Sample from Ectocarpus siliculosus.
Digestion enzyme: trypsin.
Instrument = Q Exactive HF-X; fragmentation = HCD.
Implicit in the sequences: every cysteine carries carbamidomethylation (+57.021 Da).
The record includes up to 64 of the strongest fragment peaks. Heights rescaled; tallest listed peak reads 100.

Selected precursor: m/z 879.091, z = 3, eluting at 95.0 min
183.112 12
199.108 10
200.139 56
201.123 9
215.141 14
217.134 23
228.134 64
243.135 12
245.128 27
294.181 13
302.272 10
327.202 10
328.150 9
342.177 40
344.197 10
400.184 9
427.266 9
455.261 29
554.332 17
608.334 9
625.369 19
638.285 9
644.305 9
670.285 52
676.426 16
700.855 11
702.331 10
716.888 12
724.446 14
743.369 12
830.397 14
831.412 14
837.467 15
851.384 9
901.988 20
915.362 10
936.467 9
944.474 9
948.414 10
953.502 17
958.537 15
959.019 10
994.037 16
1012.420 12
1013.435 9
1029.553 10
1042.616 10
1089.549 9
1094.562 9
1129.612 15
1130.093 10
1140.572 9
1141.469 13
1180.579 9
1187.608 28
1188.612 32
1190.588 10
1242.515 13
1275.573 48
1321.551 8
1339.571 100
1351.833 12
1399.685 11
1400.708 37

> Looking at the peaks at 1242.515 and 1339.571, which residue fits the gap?
The step is 97.056; proline (P) has residue mass 97.053 and matches it.

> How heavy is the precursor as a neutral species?
2634.251 Da, from (m/z − 1.00728) × 3.

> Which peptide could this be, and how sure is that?
NINIVAVNDPFVPTEYM(+15.99)NYMFK (very likely)

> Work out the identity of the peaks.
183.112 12 unassigned
199.108 10 int PT
200.139 56 a2
201.123 9 unassigned
215.141 14 unassigned
217.134 23 int PF-CO
228.134 64 b2
243.135 12 unassigned
245.128 27 int PF
294.181 13 y2
302.272 10 unassigned
327.202 10 int NIV
328.150 9 int PTE
342.177 40 b3
344.197 10 int PFV
400.184 9 int AVND
427.266 9 a4
455.261 29 b4
554.332 17 b5
608.334 9 b6-NH3
625.369 19 b6
638.285 9 y10-CH4SO++
644.305 9 unassigned
670.285 52 y10++
676.426 16 unassigned
700.855 11 unassigned
702.331 10 y5
716.888 12 unassigned
724.446 14 b7
743.369 12 unassigned
830.397 14 unassigned
831.412 14 unassigned
837.467 15 unassigned
851.384 9 unassigned
901.988 20 unassigned
915.362 10 unassigned
936.467 9 b9-NH3
944.474 9 unassigned
948.414 10 unassigned
953.502 17 b9
958.537 15 unassigned
959.019 10 unassigned
994.037 16 unassigned
1012.420 12 y7
1013.435 9 unassigned
1029.553 10 unassigned
1042.616 10 unassigned
1089.549 9 unassigned
1094.562 9 unassigned
1129.612 15 unassigned
1130.093 10 unassigned
1140.572 9 unassigned
1141.469 13 y8
1180.579 9 unassigned
1187.608 28 unassigned
1188.612 32 unassigned
1190.588 10 unassigned
1242.515 13 y9
1275.573 48 y10-CH4SO
1321.551 8 y10-H2O
1339.571 100 y10
1351.833 12 unassigned
1399.685 11 unassigned
1400.708 37 unassigned

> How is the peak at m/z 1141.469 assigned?
The identity of the m/z 1141.469 peak is y8: the last 8 residues (EYMNYMFK), charge 1+.